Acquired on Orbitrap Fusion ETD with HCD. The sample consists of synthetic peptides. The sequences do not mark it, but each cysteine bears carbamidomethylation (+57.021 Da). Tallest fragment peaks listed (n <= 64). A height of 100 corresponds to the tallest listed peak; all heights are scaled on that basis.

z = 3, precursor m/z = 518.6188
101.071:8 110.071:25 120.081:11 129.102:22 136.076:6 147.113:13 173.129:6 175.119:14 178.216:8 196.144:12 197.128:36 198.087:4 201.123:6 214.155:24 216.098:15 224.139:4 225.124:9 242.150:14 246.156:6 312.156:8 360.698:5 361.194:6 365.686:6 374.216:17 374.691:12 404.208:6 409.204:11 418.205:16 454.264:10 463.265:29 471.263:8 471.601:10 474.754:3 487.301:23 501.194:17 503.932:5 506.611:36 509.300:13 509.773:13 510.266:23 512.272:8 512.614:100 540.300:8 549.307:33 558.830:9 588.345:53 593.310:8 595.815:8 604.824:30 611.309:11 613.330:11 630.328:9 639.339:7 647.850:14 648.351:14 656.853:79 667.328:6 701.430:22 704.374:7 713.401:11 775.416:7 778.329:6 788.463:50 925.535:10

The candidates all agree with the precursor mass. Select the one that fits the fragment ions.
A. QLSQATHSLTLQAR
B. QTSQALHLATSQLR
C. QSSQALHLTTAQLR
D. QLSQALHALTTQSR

Answer: A
Count the b and y ions that match: 13 for A, 5 for B, 5 for C and 6 for D.

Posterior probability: 0.99
Fragment assignments:
175.119	y1
246.156	y2
374.216	y3
487.301	y4
588.345	y5
701.430	y6
788.463	y7
463.265	y8++
549.307	y10++
613.330	y11++
656.853	y12++
713.401	y13++
242.150	b2
454.264	y8-H2O++
540.300	y10-H2O++
604.824	y11-NH3++
647.850	y12-H2O++
224.139	b2-H2O
225.124	b2-NH3
312.156	b3-NH3
510.266	b5-H2O
611.309	b6-H2O
374.691	b7-H2O++
418.205	b8-H2O++
474.754	b9-H2O++
101.071	a1
214.155	a2
512.614	prec-H2O+++
173.129	int. LS-CO
198.087	int. SQ-H2O
201.123	int. LS
216.098	int. SQ
110.071	imm. H
648.351	y12-H2O++ isotope